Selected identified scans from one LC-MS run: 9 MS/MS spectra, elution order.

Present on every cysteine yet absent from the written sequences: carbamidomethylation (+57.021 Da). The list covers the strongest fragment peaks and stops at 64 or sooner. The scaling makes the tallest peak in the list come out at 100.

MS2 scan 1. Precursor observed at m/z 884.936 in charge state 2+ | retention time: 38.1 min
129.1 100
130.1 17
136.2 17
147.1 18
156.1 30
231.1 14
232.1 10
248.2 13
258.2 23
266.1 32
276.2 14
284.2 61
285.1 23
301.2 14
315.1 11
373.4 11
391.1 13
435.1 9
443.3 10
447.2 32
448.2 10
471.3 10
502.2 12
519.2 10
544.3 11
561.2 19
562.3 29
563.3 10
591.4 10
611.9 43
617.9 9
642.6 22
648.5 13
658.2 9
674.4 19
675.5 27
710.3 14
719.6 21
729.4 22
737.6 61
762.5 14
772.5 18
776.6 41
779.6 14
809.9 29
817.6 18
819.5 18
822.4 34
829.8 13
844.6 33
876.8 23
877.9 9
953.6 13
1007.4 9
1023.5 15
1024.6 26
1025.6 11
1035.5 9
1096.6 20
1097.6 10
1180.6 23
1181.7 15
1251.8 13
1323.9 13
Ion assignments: y1 +K (147.1); y2 +H (284.2); y3 +Y (447.2); y4 +N (561.2); y5 +I (674.4); y8 +AYD (1023.5); b2 +KF (276.2); b5 +GGE (519.2); b9 (817.6); y1-18 (129.1); y2-18 (266.1); y4-17 (544.3); b2-18 (258.2); b3-18 (315.1); b5-17 (502.2); b8-17 (729.4); a2 (248.2); a6 (562.3); Y immonium (136.2); y3+i (448.2)
First choice: KFGGEAGVAYDINYHK
ID confidence: 0.99
Other possibilities: n/a
Theoretical neutral mass: 1767.8580 Da | Bond coverage: 9 of 15 | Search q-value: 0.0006 | Protein match: Peptide hydrolase (FOXG_09102, A0A0J9VAF2) | Protein positions: 406-421

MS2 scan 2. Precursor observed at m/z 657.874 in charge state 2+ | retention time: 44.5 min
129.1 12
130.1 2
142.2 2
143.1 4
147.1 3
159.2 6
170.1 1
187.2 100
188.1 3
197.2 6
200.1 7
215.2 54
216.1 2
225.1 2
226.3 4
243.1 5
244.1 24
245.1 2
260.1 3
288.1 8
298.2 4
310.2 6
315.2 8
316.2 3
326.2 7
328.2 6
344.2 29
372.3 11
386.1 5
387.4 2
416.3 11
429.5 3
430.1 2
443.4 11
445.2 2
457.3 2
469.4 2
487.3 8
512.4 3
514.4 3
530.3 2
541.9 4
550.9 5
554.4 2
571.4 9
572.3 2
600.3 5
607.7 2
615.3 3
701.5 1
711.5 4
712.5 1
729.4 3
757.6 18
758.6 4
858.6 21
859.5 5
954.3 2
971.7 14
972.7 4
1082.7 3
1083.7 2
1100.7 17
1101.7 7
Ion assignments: y1 +K (147.1); y2 +P (244.1); y3 +K (372.3); y4 +A (443.4); y5 +Q (571.4); y6 +W (757.6); y7 +T (858.6); y8 +I (971.7); y9 +E (1100.7); y9^2 (550.9); b2 +TL (215.2); b3 +E (344.2); b4 +I (457.3); y1-18 (129.1); y2-18 (226.3); y5-17 (554.4); y9-18 (1082.7); b2-18 (197.2); b3-18 (326.2); a2 (187.2); W immonium (159.2); y5+i (572.3); y6+i (758.6); y7+i (859.5); y8+i (972.7); y9+i (1101.7)
First choice: TLEITWQAKPK
ID confidence: 0.99
Other possibilities: n/a
Theoretical neutral mass: 1313.7343 Da | Bond coverage: 9 of 10 | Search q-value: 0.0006 | Protein match: Yeast cell wall synthesis Kre9/Knh1-like N-terminal domain-containing protein (FOXG_00636, A0A0J9U9I9) | Protein positions: 41-51

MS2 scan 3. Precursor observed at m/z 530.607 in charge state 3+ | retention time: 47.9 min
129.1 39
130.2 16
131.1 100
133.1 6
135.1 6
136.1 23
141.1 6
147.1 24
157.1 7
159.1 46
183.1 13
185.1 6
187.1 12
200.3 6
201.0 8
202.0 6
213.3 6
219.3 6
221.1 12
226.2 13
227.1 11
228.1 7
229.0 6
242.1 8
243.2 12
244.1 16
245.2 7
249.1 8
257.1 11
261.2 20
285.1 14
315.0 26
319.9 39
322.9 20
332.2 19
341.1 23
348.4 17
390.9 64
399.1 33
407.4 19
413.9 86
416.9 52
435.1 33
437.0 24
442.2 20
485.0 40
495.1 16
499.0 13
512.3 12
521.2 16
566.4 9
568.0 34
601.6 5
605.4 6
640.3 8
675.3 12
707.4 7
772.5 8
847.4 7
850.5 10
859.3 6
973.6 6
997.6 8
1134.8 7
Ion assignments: y1 +K (147.1); y2 +N (261.2); y3 +A (332.2); y7 (850.5); y8 +F (997.6); y9 +H (1134.8); y9^2 (568.0); y10^3 +I (416.9); b2 +SA (159.1); y1-18 (129.1); y2-18 (243.2); y2-17 (244.1); y4-18 (442.2); y12-18^2 (707.4); b2-18 (141.1); a2 (131.1); Y immonium (136.1)
First choice: SASPIHFNYIQANK
ID confidence: 0.99
Other possibilities: n/a
Theoretical neutral mass: 1588.7998 Da | Bond coverage: 8 of 13 | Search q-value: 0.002 | Protein match: Cell wall protein PhiA (FOXG_11567, A0A0J9VM00) | Protein positions: 39-52

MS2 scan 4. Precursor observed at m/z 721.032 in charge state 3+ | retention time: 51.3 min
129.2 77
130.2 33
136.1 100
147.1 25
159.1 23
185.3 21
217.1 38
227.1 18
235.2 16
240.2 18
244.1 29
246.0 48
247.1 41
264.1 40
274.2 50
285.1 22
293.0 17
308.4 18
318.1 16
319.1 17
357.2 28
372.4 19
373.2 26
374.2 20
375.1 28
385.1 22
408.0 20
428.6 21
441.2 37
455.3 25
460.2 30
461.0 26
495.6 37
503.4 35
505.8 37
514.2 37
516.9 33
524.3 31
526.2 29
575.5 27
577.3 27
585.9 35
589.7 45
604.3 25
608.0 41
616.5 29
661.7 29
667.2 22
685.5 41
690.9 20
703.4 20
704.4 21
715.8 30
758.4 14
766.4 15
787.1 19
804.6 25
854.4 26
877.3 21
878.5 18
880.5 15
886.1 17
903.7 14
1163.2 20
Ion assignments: y1 +K (147.1); y3 +VE (375.1); y4 +K (503.4); y5 +I (616.5); y6 +S (703.4); y15^2 (886.1); y1-18 (129.2); y3-18 (357.2); b2-18 (274.2); b3-18 (373.2); b10-18^2 (577.3); a2 (264.1); y7 or y14^2 (804.6); Y immonium (136.1); W immonium (159.1)
First choice: QYVYTDKTGDWTSIKVEK
ID confidence: 0.90
Other possibilities: n/a
Theoretical neutral mass: 2160.0739 Da | Bond coverage: 6 of 17 | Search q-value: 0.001 | Protein match: Crh-like protein (FOXG_05950, A0A0J9WLB1) | Protein positions: 261-278

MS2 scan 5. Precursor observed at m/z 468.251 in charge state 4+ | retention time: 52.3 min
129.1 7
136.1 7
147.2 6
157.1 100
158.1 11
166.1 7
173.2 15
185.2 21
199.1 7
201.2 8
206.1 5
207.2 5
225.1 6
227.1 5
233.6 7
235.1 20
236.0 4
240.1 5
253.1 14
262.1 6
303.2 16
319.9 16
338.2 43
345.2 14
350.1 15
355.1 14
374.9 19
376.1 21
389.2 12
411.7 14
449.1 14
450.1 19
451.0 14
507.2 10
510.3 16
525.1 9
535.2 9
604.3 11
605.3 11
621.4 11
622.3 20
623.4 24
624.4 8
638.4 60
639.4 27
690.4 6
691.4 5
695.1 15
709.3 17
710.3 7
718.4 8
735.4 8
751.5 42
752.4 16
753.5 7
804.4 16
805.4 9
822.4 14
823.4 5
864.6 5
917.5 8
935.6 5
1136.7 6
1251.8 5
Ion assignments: y1 +K (147.2); y2 +R (303.2); y5 +GDY (638.4); y5^2 (319.9); y6 +I (751.5); y7 +L (864.6); y10 +ANS (1136.7); y11 +D (1251.8); y12^2 +H (695.1); b2 +AI (185.2); y1-18 (129.1); y5-17 (621.4); a2 (157.1); y14^3 or y9-17^2 (525.1); Y immonium (136.1); y5+i (639.4); y6+i (752.4)
First choice: AIISPHDANSLIGDYRK
ID confidence: 0.99
Other possibilities: n/a
Theoretical neutral mass: 1868.9745 Da | Bond coverage: 9 of 16 | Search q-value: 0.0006 | Protein match: mannan endo-1,4-beta-mannosidase (FOXG_14629, A0A0J9VYV8) | Protein positions: 110-126

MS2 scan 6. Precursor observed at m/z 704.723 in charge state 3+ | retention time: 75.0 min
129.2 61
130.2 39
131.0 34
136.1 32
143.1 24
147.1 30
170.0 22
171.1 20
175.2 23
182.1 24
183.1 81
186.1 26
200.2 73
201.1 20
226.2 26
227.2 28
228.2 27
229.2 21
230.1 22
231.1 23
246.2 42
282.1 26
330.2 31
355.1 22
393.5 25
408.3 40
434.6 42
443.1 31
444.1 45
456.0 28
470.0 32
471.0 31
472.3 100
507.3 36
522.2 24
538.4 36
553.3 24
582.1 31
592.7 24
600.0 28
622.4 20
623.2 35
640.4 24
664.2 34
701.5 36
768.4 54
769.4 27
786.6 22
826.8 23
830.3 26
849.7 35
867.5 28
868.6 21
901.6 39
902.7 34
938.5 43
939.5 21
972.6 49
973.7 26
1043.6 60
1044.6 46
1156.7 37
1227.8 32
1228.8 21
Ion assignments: y1 +K (147.1); y2 +V (246.2); y4 +PE (472.3); y6 +TK (701.5); y7 +E (830.3); y8 +A (901.6); y9 +A (972.6); y10 +A (1043.6); y10^2 (522.2); y11 +L (1156.7); y12 +A (1227.8); y13^2 +V (664.2); b8 (786.6); y1-18 (129.2); b3-17 (282.1); b7-17 (640.4); b8-18 (768.4); b9-18 (867.5); b10-18^2 (470.0); a2 (200.2); y13^3 or b5 (443.1); y9+i (973.7); y10+i (1044.6); y12+i (1228.8)
First choice: QVASGLTEVALAAAETKPEVK
ID confidence: 0.99
Other possibilities: n/a
Theoretical neutral mass: 2111.1474 Da | Bond coverage: 11 of 20 | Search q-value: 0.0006 | Protein match: Peptidase M14 domain-containing protein (FOXG_04084, A0A0J9WJM6) | Protein positions: 417-437

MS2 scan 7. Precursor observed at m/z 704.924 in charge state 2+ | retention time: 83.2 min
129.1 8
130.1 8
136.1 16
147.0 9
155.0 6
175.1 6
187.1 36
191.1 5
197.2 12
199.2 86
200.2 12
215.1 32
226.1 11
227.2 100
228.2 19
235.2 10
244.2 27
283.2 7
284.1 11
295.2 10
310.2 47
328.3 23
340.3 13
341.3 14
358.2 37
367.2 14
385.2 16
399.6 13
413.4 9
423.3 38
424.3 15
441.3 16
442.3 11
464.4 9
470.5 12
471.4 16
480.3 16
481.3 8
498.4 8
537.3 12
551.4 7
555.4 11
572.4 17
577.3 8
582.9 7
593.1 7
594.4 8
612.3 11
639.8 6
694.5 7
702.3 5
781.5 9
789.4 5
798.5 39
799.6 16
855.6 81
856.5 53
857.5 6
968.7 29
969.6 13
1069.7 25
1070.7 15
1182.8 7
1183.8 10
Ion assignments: y2 +PK (244.2); y3 +N (358.2); y4 +I (471.4); y5 +T (572.4); y7 +PE (798.5); y8 +G (855.6); y9 +I (968.7); y10 +T (1069.7); y11 +I (1182.8); b2 +LL (227.2); b3 +I (340.3); b4 +T (441.3); y1-18 (129.1); y1-17 (130.1); y3-17 (341.3); y5-17 (555.4); y7-17 (781.5); y11-18^2 (582.9); b4-18 (423.3); a2 (199.2); a4 (413.4); b4-18+i (424.3); y7+i (799.6); y8+i (856.5); y9+i (969.6); y10+i (1070.7)
First choice: LLITIGPETINPK
ID confidence: 0.99
Other possibilities: n/a
Theoretical neutral mass: 1407.8337 Da | Bond coverage: 9 of 12 | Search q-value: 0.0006 | Protein match: Amine oxidase domain-containing protein (FOXG_10940, A0A0J9WQI0) | Protein positions: 265-277

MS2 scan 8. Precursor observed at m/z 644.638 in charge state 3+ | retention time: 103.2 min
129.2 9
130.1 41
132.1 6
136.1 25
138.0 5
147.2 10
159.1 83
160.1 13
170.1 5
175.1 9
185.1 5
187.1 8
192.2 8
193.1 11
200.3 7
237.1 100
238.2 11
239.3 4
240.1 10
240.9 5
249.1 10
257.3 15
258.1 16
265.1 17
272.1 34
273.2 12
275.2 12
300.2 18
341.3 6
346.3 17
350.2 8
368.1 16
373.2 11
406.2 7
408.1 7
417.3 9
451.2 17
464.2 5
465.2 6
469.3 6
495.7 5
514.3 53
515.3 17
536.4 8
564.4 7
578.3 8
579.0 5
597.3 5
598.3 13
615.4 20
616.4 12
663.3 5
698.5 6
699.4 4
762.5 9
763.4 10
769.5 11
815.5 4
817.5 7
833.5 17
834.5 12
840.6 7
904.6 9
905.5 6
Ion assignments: y1 +K (147.2); y2 +Q (275.2); y3 +A (346.3); y4 +A (417.3); y5 +P (514.3); y6 +T (615.4); y7 +M(+15.99) (762.5); y8 +A (833.5); y9 +A (904.6); b2 +TY (265.1); b3 +W (451.2); b4 +I (564.4); y1-18 (129.2); y1-17 (130.1); y2-17 (258.1); y6-18 (597.3); y6-17 (598.3); y8-18 (815.5); a2 (237.1); Y immonium (136.1); W immonium (159.1); y5+i (515.3); y9+i (905.5)
First choice: TYWIYDWAAM(+15.99)TPAAQK
ID confidence: 0.99
Other possibilities: n/a
Theoretical neutral mass: 1930.8924 Da | Bond coverage: 12 of 15 | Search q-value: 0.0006 | Protein match: Uncharacterized protein (FOXG_17014, A0A0J9WBF3) | Protein positions: 203-218

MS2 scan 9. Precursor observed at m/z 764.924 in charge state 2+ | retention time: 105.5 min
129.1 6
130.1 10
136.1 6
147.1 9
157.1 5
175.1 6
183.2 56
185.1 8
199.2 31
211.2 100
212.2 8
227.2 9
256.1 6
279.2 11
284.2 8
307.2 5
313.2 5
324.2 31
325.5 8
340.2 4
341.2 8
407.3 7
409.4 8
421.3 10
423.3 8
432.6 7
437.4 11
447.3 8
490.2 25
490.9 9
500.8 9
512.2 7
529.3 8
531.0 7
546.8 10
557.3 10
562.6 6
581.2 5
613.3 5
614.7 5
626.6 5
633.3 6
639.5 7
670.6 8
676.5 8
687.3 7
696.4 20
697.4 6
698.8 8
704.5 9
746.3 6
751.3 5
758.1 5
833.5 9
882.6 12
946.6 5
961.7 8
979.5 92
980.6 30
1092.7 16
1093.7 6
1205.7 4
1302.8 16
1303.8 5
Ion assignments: y1 +K (147.1); y3 +FE (423.3); y5 +SE (639.5); y6 +G (696.4); y7 +W (882.6); y8 +P (979.5); y8^2 (490.2); y9 +L (1092.7); y9^2 (546.8); y10 +L (1205.7); y11 +P (1302.8); b2 +LI (227.2); b3 +P (324.2); b4 +L (437.4); b7 +LPW (833.5); y1-18 (129.1); y1-17 (130.1); a2 (199.2); a4 (409.4); y6+i (697.4); y8+i (980.6); y9+i (1093.7); y11+i (1303.8)
First choice: LIPLLPWGSEFEK
ID confidence: 0.99
Other possibilities: n/a
Theoretical neutral mass: 1527.8337 Da | Bond coverage: 9 of 12 | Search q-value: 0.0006 | Protein match: Dipeptidyl peptidase 3 (FOXG_00376, A0A0J9U549) | Protein positions: 407-419

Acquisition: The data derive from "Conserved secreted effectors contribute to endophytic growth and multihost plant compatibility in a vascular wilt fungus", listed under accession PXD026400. organism=Fusarium oxysporum f. sp. lycopersici 4287. The study looks for fungal effectors (Early Root Compatibility effectors) that Fusarium oxysporum secretes during early growth on host and non-host plant roots. Secreted proteins were profiled by LC-MS/MS from apoplastic fluid of infected tomato roots or from fungal culture filtrate. Only one run, likely a culture filtrate sample, is included here. Recorded for this sample: strain: 4287; extract: secreted proteins, 3 kDa cutoff concentrate, in-gel trypsin digest. Enzyme used for proteolysis: trypsin. Measured on LTQ Orbitrap Elite. Fragment tolerance: 0.5 m/z.